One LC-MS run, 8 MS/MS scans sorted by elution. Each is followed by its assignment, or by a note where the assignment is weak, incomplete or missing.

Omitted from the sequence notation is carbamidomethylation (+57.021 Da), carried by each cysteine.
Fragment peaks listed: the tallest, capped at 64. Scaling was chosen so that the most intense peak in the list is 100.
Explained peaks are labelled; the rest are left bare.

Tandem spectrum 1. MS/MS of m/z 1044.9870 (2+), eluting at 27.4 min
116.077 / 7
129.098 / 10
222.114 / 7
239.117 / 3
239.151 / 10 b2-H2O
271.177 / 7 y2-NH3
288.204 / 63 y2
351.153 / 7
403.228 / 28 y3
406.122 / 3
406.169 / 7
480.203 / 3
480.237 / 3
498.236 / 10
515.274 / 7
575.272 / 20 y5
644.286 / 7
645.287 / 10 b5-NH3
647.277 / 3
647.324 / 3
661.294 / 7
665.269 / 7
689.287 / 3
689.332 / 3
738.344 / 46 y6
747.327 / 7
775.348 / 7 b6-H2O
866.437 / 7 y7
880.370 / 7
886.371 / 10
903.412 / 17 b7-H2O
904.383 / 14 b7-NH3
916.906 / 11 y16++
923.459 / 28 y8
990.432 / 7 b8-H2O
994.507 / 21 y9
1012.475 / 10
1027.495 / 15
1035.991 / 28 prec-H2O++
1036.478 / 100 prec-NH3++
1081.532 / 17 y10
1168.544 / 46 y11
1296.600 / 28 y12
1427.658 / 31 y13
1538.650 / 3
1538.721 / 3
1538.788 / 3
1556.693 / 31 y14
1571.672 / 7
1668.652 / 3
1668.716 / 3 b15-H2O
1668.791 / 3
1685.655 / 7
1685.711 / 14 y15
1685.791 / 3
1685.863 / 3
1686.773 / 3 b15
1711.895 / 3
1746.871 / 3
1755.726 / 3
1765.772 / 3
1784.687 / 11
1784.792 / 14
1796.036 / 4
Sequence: QKFEEMQSSAGKYGDDLR (0.99)

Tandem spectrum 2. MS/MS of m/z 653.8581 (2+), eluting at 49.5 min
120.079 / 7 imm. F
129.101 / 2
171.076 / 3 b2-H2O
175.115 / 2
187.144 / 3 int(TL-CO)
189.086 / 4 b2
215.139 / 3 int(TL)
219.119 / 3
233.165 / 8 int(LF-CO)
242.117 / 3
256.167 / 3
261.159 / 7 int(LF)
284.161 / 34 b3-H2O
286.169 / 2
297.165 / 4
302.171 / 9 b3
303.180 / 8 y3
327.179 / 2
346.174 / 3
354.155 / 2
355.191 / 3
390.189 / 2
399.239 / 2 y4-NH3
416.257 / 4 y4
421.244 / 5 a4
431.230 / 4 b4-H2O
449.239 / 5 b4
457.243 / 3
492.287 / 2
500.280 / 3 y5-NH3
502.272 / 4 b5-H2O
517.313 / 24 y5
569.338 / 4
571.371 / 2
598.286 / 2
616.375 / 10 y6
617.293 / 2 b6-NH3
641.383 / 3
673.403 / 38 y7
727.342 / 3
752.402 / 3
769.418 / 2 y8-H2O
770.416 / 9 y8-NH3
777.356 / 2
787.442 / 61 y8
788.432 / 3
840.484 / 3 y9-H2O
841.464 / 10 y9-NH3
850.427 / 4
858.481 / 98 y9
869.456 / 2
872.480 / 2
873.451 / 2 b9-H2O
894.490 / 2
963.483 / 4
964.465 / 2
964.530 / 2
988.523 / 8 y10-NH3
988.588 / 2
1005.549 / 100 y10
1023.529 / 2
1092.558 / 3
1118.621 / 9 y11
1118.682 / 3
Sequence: STLFANGVTLAGR (0.99)

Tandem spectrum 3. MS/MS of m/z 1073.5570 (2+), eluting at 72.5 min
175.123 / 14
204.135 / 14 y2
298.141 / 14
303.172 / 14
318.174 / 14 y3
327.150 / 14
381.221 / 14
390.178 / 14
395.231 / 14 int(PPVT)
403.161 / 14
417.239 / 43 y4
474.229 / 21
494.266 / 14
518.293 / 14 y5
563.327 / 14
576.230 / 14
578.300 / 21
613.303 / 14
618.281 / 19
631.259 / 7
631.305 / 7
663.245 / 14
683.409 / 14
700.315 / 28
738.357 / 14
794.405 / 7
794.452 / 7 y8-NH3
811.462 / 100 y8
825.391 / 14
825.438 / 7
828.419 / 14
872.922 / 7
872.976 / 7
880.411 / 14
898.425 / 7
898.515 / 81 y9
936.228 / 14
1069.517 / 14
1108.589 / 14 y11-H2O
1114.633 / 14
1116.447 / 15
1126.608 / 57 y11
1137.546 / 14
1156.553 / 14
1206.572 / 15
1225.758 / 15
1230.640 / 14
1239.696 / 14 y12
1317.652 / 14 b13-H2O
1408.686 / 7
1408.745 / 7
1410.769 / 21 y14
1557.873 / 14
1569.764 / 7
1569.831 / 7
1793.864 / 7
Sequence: VSSLDSFGNLEVSPPVTVNGK (0.90)

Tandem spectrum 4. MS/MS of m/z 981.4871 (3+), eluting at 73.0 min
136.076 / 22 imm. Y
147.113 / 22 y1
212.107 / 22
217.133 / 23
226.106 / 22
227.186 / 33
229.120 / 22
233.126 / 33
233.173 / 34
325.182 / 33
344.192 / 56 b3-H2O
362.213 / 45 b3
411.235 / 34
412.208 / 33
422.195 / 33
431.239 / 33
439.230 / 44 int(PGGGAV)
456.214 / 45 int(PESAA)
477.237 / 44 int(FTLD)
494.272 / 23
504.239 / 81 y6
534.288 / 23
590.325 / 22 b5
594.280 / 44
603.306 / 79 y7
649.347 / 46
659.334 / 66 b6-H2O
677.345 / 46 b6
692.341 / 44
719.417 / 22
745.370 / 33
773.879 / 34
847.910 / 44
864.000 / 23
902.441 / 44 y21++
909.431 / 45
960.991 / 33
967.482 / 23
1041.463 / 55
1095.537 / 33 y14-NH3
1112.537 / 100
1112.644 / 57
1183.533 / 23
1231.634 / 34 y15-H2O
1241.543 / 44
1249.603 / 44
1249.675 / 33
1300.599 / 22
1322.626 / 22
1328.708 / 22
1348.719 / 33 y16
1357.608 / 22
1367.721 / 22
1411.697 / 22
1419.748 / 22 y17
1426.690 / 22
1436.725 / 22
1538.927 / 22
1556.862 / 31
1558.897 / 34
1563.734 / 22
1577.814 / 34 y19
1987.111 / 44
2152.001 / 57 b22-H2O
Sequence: LFTLDSLGYEPESAAVHPGGGAVAVGGADGK (0.90)

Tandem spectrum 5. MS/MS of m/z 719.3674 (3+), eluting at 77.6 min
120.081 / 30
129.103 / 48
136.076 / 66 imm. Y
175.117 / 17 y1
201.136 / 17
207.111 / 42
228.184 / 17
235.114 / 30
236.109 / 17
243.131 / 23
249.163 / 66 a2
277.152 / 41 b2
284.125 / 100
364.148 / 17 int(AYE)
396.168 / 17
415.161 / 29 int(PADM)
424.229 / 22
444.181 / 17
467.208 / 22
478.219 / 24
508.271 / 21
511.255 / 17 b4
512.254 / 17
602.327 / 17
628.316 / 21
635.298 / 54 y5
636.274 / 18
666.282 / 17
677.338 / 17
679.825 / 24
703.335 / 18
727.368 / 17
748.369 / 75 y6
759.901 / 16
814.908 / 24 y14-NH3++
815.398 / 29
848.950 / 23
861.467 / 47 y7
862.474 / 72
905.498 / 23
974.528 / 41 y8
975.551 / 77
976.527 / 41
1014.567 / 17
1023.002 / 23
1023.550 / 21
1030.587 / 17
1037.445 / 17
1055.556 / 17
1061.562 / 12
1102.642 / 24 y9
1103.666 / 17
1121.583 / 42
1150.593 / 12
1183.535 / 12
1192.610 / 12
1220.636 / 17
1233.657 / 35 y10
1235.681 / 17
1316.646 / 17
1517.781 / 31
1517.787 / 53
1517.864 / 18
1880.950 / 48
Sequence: LYAYEPADMKLLLSNMQR (0.99)

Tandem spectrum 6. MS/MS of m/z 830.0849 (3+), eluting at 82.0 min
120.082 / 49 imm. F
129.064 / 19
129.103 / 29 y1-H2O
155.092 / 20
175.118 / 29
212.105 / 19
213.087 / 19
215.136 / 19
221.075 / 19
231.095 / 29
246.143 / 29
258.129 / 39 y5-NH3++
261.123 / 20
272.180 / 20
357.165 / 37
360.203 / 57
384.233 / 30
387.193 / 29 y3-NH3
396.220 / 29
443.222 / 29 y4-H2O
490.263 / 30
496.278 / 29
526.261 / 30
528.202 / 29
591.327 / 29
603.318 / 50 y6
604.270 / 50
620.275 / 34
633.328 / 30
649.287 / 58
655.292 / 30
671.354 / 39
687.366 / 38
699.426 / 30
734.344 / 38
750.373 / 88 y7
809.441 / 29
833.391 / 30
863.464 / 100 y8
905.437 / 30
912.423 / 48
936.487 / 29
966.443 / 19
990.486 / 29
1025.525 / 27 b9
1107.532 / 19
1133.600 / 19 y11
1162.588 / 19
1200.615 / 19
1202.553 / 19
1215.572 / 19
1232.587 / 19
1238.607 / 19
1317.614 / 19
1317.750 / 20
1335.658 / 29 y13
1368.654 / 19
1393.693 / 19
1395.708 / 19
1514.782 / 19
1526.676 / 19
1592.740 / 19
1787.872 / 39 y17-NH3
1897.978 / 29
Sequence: QQGIQEDLIQSDAQALFAAGEQK (0.45) or QQGLQEDLIQSDAQALFAAGEQK (0.45)
These differ only by I and L, which have the same mass.

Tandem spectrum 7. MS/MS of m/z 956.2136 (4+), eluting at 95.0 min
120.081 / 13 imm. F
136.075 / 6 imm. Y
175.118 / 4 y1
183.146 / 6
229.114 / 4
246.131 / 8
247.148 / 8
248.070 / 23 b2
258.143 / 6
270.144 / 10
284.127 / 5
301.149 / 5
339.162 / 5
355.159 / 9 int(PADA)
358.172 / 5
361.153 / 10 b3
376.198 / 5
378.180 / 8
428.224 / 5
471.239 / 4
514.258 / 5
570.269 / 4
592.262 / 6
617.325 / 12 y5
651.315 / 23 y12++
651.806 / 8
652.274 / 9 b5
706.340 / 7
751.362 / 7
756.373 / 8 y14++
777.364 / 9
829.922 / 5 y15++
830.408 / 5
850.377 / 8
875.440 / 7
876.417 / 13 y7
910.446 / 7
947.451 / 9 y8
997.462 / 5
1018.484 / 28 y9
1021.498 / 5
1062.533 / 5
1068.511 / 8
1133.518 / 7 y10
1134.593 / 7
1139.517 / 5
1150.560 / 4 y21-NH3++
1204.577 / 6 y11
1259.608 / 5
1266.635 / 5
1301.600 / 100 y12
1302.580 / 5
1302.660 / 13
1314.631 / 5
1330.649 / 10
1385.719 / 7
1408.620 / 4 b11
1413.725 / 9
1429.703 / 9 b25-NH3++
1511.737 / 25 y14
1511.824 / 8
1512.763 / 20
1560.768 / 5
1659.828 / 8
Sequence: SCLQYVNEEERPLEAVFVFPLPADAAVCHFSAR (0.90)

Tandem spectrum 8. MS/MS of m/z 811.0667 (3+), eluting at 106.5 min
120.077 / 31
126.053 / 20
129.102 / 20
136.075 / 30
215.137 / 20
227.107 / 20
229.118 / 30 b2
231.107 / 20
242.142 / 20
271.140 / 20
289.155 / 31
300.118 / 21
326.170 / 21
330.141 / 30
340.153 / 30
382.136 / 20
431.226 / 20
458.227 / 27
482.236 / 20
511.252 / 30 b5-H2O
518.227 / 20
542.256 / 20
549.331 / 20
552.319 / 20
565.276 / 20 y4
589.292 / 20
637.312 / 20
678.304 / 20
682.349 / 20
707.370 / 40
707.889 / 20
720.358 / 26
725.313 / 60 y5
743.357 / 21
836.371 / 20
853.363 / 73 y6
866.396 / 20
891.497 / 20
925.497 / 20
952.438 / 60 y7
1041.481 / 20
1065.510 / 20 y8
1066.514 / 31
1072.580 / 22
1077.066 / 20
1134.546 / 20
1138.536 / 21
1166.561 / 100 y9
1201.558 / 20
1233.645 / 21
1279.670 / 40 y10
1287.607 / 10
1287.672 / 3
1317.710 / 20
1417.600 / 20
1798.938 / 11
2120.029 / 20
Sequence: EVKGDLEM[Oxidation]SFLTLVQCFENR (0.90)

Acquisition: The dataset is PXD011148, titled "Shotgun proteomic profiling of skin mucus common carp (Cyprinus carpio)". The origin of the sample is Cyprinus carpio. Experimental condition: material: skin mucus; treatment: Ichthyophthirius multifiliis exposure by cohabitation; time: 1 day post-exposure; group: exposed 1 day. Proteins were proteolysed with trypsin. The instrument used was TripleTOF 5600.